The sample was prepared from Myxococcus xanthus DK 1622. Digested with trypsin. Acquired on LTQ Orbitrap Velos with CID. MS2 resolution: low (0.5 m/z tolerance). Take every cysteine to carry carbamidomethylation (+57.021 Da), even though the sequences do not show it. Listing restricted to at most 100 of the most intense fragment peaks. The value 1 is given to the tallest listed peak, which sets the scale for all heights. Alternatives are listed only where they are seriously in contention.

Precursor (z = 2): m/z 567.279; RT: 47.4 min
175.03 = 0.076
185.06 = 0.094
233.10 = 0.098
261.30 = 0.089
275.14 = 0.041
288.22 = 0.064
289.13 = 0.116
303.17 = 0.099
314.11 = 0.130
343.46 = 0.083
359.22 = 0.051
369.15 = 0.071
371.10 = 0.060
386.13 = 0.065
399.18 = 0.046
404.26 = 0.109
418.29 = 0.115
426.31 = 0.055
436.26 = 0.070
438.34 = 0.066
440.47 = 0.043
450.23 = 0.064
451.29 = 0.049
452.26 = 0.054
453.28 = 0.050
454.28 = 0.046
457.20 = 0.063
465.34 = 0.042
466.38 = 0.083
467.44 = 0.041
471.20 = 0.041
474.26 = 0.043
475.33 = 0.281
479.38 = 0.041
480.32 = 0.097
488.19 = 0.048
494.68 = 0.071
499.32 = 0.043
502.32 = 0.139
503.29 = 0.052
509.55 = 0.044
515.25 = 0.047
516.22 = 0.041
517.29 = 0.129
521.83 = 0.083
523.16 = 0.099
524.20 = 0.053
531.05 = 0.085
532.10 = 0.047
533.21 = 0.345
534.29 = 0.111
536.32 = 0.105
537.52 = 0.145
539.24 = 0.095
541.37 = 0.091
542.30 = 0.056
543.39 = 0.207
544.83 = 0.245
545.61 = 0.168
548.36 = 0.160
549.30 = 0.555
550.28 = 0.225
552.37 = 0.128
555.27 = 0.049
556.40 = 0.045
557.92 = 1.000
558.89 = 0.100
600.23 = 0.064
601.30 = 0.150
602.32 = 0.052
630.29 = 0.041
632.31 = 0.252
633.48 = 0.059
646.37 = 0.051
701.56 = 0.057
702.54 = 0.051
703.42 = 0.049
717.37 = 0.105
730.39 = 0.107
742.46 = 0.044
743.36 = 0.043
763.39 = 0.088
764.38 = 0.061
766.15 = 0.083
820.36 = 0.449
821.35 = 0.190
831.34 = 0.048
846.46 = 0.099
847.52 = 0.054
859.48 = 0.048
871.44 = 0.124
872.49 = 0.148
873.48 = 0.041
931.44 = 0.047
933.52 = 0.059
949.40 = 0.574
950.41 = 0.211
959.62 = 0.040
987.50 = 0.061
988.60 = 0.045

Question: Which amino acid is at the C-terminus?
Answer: K, that is, lysine.

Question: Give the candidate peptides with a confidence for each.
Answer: AIEGMVEEQK - 0.99

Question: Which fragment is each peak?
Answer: 275.14 = y2 +QK, 404.26 = y3 +E, 533.21 = y4 +E, 632.31 = y5 +V, 763.39 = y6 +M, 820.36 = y7 +G, 949.40 = y8 +E, 475.33 = y8++, 185.06 = b2 +AI, 314.11 = b3 +E, 371.10 = b4 +G, 502.32 = b5 +M, 601.30 = b6 +V, 730.39 = b7 +E, 859.48 = b8 +E, 987.50 = b9 +Q, 386.13 = y3-H2O, 515.25 = y4-H2O, 931.44 = y8-H2O, 474.26 = a5, 831.34 = a8, 557.92 = prec-H2O++, 503.29 = b5 13C, 534.29 = y4 13C, 602.32 = b6 13C, 633.48 = y5 13C, 821.35 = y7 13C, 950.41 = y8 13C, 988.60 = b9 13C

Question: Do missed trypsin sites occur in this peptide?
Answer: It has none.

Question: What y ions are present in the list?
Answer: y2, y3, y4, y5, y6, y7 and y8.

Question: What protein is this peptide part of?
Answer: Alpha-2-macroglobulin (MXAN_2974, Q1D840), residues 38 to 47.